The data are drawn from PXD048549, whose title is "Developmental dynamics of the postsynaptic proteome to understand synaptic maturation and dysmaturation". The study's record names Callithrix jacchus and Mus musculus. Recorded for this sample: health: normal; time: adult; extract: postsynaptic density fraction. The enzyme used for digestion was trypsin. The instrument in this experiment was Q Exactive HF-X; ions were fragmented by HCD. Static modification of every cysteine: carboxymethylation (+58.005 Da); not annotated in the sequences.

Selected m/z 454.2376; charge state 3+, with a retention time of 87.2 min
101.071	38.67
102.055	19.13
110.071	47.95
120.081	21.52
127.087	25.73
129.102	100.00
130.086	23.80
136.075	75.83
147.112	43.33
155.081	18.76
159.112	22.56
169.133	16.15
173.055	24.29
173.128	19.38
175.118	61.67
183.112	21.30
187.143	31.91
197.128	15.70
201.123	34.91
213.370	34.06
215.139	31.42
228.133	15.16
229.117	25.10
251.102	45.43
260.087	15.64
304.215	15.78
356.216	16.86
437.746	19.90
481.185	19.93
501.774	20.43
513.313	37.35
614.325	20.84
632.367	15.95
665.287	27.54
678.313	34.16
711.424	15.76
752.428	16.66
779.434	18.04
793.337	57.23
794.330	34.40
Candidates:
#1 DGSVQYPVSRPR (prob. 0.99)
Modified residues: none | Precursor mass error: +1.1 ppm | Bond coverage: 6 of 11 | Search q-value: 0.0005 | From protein: Hyaluronan and proteoglycan link protein 4 (HAPLN4, A0A8I3VZB5)
Annotated peaks:
101.071	38.67 <imm. Q>
102.055	19.13 <none>
110.071	47.95 <none>
120.081	21.52 <none>
127.087	25.73 <none>
129.102	100.00 <none>
130.086	23.80 <none>
136.075	75.83 <imm. Y>
147.112	43.33 <none>
155.081	18.76 <none>
159.112	22.56 <none>
169.133	16.15 <none>
173.055	24.29 <b2>
173.128	19.38 <none>
175.118	61.67 <y1>
183.112	21.30 <none>
187.143	31.91 <none>
197.128	15.70 <none>
201.123	34.91 <none>
213.370	34.06 <none>
215.139	31.42 <none>
228.133	15.16 <none>
229.117	25.10 <none>
251.102	45.43 <none>
260.087	15.64 <b3>
304.215	15.78 <none>
356.216	16.86 <y6²⁺>
437.746	19.90 <y7²⁺>
481.185	19.93 <none>
501.774	20.43 <y8²⁺>
513.313	37.35 <none>
614.325	20.84 <y11-H2O²⁺>
632.367	15.95 <none>
665.287	27.54 <none>
678.313	34.16 <none>
711.424	15.76 <y6>
752.428	16.66 <none>
779.434	18.04 <none>
793.337	57.23 <none>
794.330	34.40 <none>